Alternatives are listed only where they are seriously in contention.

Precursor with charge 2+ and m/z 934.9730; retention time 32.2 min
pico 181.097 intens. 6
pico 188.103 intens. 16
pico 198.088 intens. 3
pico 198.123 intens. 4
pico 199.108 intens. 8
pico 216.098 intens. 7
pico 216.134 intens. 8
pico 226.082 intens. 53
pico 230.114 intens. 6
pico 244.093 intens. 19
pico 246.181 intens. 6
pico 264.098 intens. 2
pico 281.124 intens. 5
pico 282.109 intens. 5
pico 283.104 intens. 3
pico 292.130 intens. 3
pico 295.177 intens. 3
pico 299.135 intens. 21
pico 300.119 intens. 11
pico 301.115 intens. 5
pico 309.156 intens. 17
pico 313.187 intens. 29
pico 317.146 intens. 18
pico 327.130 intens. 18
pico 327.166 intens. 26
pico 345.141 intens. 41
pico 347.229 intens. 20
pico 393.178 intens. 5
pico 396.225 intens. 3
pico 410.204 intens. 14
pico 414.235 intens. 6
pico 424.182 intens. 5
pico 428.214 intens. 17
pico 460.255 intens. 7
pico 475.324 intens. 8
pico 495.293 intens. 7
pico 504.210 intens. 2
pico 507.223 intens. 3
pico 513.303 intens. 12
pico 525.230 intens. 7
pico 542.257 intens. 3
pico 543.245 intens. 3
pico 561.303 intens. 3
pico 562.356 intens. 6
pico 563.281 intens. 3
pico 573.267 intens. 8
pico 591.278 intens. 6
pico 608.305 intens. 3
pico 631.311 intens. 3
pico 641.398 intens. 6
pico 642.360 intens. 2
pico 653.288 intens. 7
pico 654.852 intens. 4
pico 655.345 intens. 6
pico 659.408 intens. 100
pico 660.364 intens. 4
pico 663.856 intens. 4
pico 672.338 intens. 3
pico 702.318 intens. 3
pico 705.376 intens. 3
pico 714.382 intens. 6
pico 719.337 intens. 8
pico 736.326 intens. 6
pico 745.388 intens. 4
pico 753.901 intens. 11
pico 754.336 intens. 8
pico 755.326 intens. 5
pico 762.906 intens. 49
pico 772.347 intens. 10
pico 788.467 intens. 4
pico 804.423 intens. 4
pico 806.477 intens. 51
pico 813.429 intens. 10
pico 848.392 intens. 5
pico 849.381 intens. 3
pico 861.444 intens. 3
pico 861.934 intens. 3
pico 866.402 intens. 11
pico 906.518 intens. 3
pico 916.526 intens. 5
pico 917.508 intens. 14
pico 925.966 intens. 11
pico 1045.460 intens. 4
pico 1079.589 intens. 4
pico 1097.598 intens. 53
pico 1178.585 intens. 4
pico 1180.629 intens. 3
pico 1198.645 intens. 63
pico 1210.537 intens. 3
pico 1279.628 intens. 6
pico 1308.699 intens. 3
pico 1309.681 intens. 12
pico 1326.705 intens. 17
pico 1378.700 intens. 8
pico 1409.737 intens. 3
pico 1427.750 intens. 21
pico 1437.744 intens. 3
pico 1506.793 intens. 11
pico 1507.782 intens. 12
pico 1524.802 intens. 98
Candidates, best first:
1) [Acetyl]-SNTPTQTYQFPSKTVK: 0.99
Modified residues: acetylation on the N-terminus; Calculated mass: 1867.9316 Da; Explained intensity: 84%; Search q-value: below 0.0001; Protein: NADH-ubiquinone oxidoreductase-like protein (CTHT_0011100, G0S0S8); Protein's organism: Chaetomium thermophilum; Order taken from the database: S1-N2, Y8-Q9, V15-K16
Annotation: int TP-18 181.097; int SK-18 198.123; int TP 199.108; a2 216.098; int SK 216.134; b2-18 226.082; int TQ 230.114; b2 244.093; y2 246.181; int YQ 292.130; int PSK-18 295.177; int PTQ-18 309.156; int PSK 313.187; a3 317.146; b3-18 327.130; int PTQ 327.166; b3 345.141; y3 347.229; int QTY 393.178; int PSKT 414.235; b4-18 424.182; int TPTQ 428.214; int FPSK 460.255; y4 475.324; int PSKTV 513.303; b5-18 525.230; b5 543.245; y5 562.356; int PTQTY 591.278; y6-18 641.398; b6-18 653.288; y11-18^2+ 654.852; y11-17^2+ 655.345; y6 659.408; y11^2+ 663.856; y12-18^2+ 705.376; y12^2+ 714.382; int PTQTYQ 719.337; y13-18^2+ 753.901; b7-18 754.336; b7-17 755.326; y13^2+ 762.906; b7 772.347; y7-18 788.467; y14-18^2+ 804.423; y7 806.477; y14^2+ 813.429; y15-18^2+ 861.444; y8-18 916.526; y8-17 917.508; prec-18^2+ 925.966; b9-18 1045.460; y9-18 1079.589; y9 1097.598; y10-18 1180.629; y10 1198.645; b10 1210.537; y11-18 1308.699; y11-17 1309.681; y11 1326.705; y12-18 1409.737; y12 1427.750; y13-18 1506.793; y13-17 1507.782; y13 1524.802

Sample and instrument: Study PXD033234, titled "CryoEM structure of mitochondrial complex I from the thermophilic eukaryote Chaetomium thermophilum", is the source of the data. The sample under study is from Thermochaetoides thermophila. Digestion of the proteins employed trypsin. Which instrument and fragmentation? Orbitrap Fusion Lumos and HCD.